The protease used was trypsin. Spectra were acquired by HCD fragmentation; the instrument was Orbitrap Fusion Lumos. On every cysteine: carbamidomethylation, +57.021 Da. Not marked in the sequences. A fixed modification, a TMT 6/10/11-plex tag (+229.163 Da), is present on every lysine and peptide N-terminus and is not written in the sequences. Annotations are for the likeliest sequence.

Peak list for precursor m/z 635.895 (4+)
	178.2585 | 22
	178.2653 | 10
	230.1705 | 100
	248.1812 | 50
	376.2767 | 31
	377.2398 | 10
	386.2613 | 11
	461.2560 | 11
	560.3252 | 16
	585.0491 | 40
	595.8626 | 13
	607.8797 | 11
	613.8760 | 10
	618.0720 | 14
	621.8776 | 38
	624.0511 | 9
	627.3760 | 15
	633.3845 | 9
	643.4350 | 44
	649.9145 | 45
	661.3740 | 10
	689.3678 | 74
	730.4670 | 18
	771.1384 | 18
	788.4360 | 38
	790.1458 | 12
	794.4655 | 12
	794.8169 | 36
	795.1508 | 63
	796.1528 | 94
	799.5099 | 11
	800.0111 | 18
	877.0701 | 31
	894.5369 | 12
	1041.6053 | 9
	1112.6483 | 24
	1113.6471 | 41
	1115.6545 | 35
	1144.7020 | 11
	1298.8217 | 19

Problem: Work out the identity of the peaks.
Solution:
| m/z | ion |
|---|---|
| 376.28 | y1 +K |
| 643.44 | y4 +PGI |
| 730.47 | y5 +S |
| 1298.82 | y8 +PNK |
| 649.91 | y8(2+) |
| 877.07 | y10(2+) +PK |
| 585.05 | y10(3+) |
| 618.07 | y11(3+) +V |
| 461.26 | b3 +SGS |
| 560.33 | b4 +V |
| 689.37 | b5 +E |
| 788.44 | b6 +V |
| 621.88 | b8(2+) +PK |
| 633.38 | b12(3+) |
| 661.37 | a5 |
| 230.17 | intact tag |

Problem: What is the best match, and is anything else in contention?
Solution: SGSVEVPKPNKSPGIK
P(correct): 99%

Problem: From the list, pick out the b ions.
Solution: b3, b4, b5, b6, b8 and b12.

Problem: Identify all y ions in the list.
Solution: y1, y4, y5, y8, y10 and y11.

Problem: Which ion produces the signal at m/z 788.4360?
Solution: The peak at m/z 788.4360 is assigned to b6, which represents the first 6 residues (SGSVEV), charge 1+.

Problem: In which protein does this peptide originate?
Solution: Nucleolar protein 1 (Nop2, G3GUM9), residues 57 to 72.